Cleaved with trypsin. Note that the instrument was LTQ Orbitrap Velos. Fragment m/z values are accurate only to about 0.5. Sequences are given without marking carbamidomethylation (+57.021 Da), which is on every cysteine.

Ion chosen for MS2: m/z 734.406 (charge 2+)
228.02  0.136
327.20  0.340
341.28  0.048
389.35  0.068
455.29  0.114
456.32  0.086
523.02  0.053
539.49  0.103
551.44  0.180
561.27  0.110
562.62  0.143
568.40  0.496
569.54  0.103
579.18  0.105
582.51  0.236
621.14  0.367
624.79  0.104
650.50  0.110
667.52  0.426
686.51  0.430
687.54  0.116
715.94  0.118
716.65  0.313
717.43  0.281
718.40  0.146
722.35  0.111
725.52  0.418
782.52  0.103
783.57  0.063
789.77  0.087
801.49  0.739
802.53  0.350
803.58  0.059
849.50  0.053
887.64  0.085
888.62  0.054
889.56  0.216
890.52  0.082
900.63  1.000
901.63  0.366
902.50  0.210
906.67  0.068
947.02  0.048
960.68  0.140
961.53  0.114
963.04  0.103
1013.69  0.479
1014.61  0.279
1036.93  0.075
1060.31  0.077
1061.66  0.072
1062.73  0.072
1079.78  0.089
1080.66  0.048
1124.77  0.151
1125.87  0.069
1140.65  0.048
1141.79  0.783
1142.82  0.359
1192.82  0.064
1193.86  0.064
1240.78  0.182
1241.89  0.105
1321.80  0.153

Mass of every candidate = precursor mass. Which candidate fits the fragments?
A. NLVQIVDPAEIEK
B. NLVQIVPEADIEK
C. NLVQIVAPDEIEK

Answer: A

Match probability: 0.99
Fragment assignments: 327.20 b3, 389.35 y3, 455.29 b4, 551.44 b5-NH3, 562.62 y10-H2O^2, 568.40 b5, 569.54 b5 isotope, 621.14 y11^2, 650.50 b6-NH3, 667.52 b6, 686.51 y6, 687.54 y6 isotope, 725.52 prec-H2O^2, 782.52 b7, 801.49 y7, 802.53 y7 isotope, 900.63 y8, 901.63 y8 isotope, 1013.69 y9, 1014.61 y9 isotope, 1061.66 b10-H2O, 1062.73 b10-NH3, 1079.78 b10, 1080.66 b10 isotope, 1124.77 y10-NH3, 1125.87 y10-NH3 isotope, 1141.79 y10, 1142.82 y10 isotope, 1192.82 b11, 1240.78 y11, 1241.89 y11 isotope, 1321.80 b12